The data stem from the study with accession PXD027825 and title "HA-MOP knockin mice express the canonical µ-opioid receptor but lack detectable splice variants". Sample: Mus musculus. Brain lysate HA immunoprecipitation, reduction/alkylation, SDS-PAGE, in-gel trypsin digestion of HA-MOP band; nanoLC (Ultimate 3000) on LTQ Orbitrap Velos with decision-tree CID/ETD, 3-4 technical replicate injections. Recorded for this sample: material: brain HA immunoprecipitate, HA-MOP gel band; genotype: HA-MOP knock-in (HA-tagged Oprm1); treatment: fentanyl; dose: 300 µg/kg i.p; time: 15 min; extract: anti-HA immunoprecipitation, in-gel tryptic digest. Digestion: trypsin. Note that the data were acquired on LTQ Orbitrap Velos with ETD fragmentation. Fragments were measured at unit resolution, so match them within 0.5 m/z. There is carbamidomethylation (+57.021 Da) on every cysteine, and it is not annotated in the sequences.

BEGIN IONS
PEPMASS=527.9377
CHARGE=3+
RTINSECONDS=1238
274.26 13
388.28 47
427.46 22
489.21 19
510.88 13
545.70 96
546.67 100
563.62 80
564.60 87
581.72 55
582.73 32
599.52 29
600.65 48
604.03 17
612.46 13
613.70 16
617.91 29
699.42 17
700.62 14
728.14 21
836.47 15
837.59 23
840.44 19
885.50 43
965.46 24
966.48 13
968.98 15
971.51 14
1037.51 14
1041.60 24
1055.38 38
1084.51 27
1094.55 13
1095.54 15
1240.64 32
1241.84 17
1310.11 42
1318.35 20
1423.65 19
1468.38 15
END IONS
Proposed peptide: KQNTEEHSLRDPK
Posterior probability: 0.99
Other contenders: none
Elemental formula: C65H108N22O24 | Theoretical neutral mass: 1580.7907 Da | Bond coverage: 9 of 12 | From protein: Zinc transporter ZIP12 (Slc39a12, Q5FWH7) | Residues: 277-289 | Organism: Mus musculus
Ions assigned:
- 274.26: c2+
- 388.28: c3+
- 489.21: c4+
- 612.46: z5+
- 699.42: z6+
- 836.47: z7+
- 965.46: z8+
- 971.51: c8+
- 1084.51: c9+
- 1094.55: z9+
- 1240.64: c10+